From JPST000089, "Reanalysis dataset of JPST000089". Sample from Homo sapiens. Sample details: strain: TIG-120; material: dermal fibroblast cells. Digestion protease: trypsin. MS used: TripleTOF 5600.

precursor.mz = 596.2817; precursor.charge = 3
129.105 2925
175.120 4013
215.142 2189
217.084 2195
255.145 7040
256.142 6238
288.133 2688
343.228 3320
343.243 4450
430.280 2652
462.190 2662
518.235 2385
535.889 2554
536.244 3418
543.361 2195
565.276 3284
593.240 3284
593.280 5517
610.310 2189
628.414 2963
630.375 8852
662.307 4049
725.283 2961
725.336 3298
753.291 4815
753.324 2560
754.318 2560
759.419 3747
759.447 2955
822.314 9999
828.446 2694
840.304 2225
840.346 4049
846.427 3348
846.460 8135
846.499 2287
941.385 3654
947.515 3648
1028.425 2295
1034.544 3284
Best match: RDYTGC(cam)STSESLSPVK, 90%
PTMs: carbamidomethylation on C6; Backbone bonds with an ion: 7 of 15
Marked peaks:
129.105 2925 = ?
175.120 4013 = ?
215.142 2189 = ?
217.084 2195 = internal SE
255.145 7040 = ?
256.142 6238 = ?
288.133 2688 = b5-H2O 2+
343.228 3320 = y3
343.243 4450 = ?
430.280 2652 = ?
462.190 2662 = b8-H2O 2+
518.235 2385 = b4-H2O
535.889 2554 = ?
536.244 3418 = b4
543.361 2195 = ?
565.276 3284 = ?
593.240 3284 = ?
593.280 5517 = ?
610.310 2189 = ?
628.414 2963 = ?
630.375 8852 = y6
662.307 4049 = ?
725.283 2961 = ?
725.336 3298 = ?
753.291 4815 = b6
753.324 2560 = ?
754.318 2560 = ?
759.419 3747 = y7
759.447 2955 = ?
822.314 9999 = b7-H2O
828.446 2694 = y8-H2O
840.304 2225 = ?
840.346 4049 = b7
846.427 3348 = ?
846.460 8135 = y8
846.499 2287 = ?
941.385 3654 = b8
947.515 3648 = y9
1028.425 2295 = b9
1034.544 3284 = y10